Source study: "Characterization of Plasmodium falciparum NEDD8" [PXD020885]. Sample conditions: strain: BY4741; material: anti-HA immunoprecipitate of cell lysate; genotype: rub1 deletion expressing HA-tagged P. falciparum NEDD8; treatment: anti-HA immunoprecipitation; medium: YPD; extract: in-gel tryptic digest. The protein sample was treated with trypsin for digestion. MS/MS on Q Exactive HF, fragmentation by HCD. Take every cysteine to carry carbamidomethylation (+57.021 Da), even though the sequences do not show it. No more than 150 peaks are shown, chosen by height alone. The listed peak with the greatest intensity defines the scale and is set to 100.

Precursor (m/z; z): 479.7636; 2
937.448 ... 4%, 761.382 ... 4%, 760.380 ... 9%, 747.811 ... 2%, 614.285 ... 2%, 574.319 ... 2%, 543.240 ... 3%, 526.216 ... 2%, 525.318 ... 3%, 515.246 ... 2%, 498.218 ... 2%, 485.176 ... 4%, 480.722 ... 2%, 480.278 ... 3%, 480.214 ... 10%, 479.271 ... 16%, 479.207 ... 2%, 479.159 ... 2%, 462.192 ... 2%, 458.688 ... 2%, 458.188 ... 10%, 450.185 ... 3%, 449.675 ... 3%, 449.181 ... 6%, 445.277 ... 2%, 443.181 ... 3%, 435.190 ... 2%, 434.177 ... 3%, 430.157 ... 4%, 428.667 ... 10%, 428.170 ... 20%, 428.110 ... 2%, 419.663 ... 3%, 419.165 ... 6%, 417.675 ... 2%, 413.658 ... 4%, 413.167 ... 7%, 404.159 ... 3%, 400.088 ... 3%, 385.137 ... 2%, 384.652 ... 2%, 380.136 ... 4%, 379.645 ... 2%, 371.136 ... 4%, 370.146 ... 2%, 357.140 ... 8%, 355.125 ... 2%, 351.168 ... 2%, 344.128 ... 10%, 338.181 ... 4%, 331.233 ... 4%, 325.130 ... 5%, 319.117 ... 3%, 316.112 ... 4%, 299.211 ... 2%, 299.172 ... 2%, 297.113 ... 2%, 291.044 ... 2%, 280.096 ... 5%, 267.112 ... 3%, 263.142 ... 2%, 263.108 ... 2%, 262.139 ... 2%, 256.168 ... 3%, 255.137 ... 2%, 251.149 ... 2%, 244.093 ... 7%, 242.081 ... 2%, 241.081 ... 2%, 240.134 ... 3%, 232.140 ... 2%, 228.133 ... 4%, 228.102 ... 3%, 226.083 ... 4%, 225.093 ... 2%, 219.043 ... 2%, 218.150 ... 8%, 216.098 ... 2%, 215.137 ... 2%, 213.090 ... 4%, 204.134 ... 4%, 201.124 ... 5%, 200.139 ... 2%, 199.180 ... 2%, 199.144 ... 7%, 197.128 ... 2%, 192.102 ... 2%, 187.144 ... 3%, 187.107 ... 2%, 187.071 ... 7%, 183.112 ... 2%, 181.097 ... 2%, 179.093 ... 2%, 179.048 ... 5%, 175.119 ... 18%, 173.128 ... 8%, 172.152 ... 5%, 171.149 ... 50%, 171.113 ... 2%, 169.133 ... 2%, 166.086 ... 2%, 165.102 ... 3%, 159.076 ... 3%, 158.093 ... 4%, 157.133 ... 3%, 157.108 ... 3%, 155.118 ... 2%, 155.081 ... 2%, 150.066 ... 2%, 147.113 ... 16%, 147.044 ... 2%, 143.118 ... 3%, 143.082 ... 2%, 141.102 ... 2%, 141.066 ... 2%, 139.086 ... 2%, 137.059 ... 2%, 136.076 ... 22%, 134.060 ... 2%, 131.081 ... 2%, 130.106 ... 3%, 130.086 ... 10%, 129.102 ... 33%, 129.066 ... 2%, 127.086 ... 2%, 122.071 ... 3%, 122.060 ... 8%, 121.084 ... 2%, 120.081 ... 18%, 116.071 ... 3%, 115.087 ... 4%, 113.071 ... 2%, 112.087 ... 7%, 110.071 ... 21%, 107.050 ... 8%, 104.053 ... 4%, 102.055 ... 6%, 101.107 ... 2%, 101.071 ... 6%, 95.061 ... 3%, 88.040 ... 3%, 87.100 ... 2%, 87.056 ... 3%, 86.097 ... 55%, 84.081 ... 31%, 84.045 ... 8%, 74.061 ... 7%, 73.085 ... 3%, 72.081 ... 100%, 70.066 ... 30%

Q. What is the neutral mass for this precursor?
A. Applying (m/z − 1.00728) × 2 yields 957.513 Da.

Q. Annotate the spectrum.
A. y1 +K = 147.113; y2 +A = 218.150; y3 +L = 331.233; y4 +N = 445.277; y5 +E = 574.319; y7 +GE = 760.380; b2 +VV = 199.144; b3 +G = 256.168; y1-H2O = 129.102; y1-NH3 = 130.086; y2-H2O = 200.139; y2-NH3 = 201.124; a2 = 171.149; NLA internal = 299.172; GEE internal = 316.112; GEEN internal = 430.157; immonium V = 72.081; immonium E-H2O = 84.045; immonium K-NH3 = 84.081; immonium L/I = 86.097; immonium N = 87.056; immonium K = 101.107; immonium E = 102.055; immonium V iso1 = 73.085; immonium L/I iso1 = 87.100; y1-H2O iso1 = 130.106; a2 iso1 = 172.152; y7 iso1 = 761.382

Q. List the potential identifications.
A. VVGEENLAK
Probability: 99%

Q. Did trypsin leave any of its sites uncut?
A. None.

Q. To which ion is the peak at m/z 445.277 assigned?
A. m/z 445.277 is labelled y4, which refers to the last 4 residues (NLAK), charge 1+.